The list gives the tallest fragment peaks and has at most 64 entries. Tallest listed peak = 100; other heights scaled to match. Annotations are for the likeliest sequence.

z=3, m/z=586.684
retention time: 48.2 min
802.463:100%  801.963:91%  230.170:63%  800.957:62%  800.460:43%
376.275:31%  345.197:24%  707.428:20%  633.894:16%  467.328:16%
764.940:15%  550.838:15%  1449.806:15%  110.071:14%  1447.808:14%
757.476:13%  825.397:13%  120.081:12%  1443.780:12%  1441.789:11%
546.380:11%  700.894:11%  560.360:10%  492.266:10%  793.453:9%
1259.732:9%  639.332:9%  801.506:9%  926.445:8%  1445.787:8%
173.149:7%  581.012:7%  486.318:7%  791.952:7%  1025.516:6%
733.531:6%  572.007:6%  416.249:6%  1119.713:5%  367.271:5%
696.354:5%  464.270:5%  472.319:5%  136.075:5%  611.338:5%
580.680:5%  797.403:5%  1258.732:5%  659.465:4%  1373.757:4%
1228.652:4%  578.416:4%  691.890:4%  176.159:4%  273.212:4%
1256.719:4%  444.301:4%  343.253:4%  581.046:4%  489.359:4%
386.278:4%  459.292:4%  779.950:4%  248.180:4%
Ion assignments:
376.275  y1
733.531  y2
367.271  y2(2+)
467.328  y4(2+)
1119.713  y6
560.360  y6(2+)
633.894  y7(2+)
707.428  y8(2+)
345.197  b1
492.266  b2
639.332  b3
696.354  b4
825.397  b5
926.445  b6
1025.516  b7
691.890  b8(2+)
464.270  a2
611.338  a3
797.403  a5
580.680  precursor-H2O(3+)
581.012  precursor-NH3(3+)
120.081  F immonium
230.170  whole tag
Match: [+229.1629]-DFFGETVK[+229.1629]K[+229.1629] (high)
Modified residues: a TMT 6/10/11-plex tag on the N-terminus, a TMT 6/10/11-plex tag on K8 and a TMT 6/10/11-plex tag on K9
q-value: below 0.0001
Protein's organism: Mus musculus
Measured neutral mass: 1757.030 Da

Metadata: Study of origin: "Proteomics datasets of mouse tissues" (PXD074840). Sampled organism(s): Mus musculus. Sample conditions: strain: C57BL/6N; sex: male and female mixed in TMT set. Proteolysis was carried out with trypsin. Instrument: Orbitrap Exploris 240; fragmentation: HCD.